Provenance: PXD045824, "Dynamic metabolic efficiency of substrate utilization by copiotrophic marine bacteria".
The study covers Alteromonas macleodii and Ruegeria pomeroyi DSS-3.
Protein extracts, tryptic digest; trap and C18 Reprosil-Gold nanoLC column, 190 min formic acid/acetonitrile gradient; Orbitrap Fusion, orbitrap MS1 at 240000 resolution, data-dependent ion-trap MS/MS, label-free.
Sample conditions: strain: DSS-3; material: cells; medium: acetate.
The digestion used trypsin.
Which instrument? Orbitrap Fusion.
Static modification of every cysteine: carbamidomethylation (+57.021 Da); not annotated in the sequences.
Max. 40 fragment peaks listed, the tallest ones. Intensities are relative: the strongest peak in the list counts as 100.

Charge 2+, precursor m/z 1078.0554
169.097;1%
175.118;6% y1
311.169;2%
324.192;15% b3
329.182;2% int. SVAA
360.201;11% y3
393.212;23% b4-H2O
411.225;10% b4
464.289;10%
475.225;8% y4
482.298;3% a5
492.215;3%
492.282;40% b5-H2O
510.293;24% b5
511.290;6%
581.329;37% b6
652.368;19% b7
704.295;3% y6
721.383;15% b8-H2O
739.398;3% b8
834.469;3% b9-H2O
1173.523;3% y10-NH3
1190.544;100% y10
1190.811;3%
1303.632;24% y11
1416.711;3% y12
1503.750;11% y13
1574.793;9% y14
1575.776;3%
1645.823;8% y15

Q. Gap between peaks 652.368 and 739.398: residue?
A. For a gap of 87.030, the match is serine (S), with residue mass 87.032.

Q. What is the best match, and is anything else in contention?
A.
1. [Gln->pyro-Glu]-QLVSVAASLIPFLENDDANR: high

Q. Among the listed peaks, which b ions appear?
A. b3, b4, b5, b6, b7 and b8.

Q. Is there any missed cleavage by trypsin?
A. No.

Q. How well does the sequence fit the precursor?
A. Calculation gives m/z 1078.0551, hence an error of +0.3 ppm.

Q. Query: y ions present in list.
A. y1, y3, y4, y6, y10, y11, y12, y13, y14 and y15.